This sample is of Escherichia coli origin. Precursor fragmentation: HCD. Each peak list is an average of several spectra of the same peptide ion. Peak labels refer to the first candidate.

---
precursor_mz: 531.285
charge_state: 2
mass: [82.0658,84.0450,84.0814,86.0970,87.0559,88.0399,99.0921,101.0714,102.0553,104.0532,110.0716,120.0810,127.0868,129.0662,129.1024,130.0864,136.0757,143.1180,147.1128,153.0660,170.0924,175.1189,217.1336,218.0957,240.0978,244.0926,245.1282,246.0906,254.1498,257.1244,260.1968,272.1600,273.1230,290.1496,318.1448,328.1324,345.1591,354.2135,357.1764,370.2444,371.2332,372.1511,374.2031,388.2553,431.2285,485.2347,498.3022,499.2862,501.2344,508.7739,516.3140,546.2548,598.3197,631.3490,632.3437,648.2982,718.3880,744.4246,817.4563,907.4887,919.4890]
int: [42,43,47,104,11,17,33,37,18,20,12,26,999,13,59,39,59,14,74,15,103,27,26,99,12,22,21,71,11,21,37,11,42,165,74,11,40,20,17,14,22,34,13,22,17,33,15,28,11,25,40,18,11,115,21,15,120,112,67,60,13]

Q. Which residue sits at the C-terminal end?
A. Lysine, i.e. K.

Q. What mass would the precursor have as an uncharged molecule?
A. 1060.555 Da, which is the difference m/z − 1.00728 multiplied by 2.

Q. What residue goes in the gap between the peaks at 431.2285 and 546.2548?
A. Peak-to-peak difference 115.0263; matches aspartate (D), residue mass 115.0269.

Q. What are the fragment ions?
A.
| m/z | ion |
|---|---|
| 147.11 | y1 +K |
| 260.20 | y2 +L |
| 388.26 | y3 +Q |
| 516.31 | y4 +Q |
| 744.42 | y6 +LD |
| 907.49 | y7 +Y |
| 318.14 | b2 +[Carbamidomethyl]-PY |
| 431.23 | b3 +L |
| 546.25 | b4 +D |
| 129.10 | y1-H2O |
| 130.09 | y1-NH3 |
| 370.24 | y3-H2O |
| 371.23 | y3-NH3 |
| 498.30 | y4-H2O |
| 499.29 | y4-NH3 |
| 127.09 | a1 |
| 290.15 | a2 |
| 244.09 | internal DQ |
| 257.12 | internal QQ |
| 357.18 | internal LDQ |
| 372.15 | internal DQQ |
| 485.23 | internal LDQQ |
| 84.05 | imm(Q-NH3) |
| 84.08 | imm(K-NH3) |
| 86.10 | imm(L/I) |
| 88.04 | imm(D) |
| 101.07 | imm(Q) |
| 136.08 | imm(Y) |

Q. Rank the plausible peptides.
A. [Carbamidomethyl]-PYLDQQLK
Match probability: 99%

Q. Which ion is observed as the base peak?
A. That peak, m/z 127.0868, is a1: the first residue (P), charge 1+, minus CO.